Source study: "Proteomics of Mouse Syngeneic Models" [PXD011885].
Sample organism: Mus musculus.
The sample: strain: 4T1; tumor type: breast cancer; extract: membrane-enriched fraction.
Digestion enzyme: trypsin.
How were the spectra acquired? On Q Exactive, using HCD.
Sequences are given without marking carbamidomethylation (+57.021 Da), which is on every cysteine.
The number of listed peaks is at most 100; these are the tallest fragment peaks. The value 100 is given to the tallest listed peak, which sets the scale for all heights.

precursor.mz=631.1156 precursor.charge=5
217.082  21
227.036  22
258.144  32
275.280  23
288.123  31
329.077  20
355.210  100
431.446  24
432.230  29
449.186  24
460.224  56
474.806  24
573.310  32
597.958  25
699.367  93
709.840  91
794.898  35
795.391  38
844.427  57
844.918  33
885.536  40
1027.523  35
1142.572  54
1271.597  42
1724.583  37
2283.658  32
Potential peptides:
1. SAVMALQEASEAYLVGLFEDTNLCAIHAK	good, 90%
Modifications: only the fixed ones
Chemical formula: C138H219N35O45S2
Precursor mass error: +1.6 ppm
Backbone bonds with an ion: 11 of 28
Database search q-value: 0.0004
Observed mass: 3150.542 Da
Termini: one end was not made by the enzyme
Order taken from the database: S1-V3, M4-A5, Q7-L14, G16-L17, T21-L23, C24-I26, H27-K29
Peak assignments:
355.210: y3
699.367: y6
1027.523: y9
1142.572: y10
1271.597: y11
709.840: y12²⁺
794.898: y14²⁺
844.427: y15²⁺
258.144: b3
460.224: b5
573.310: b6
432.230: a5
217.082: int(SE)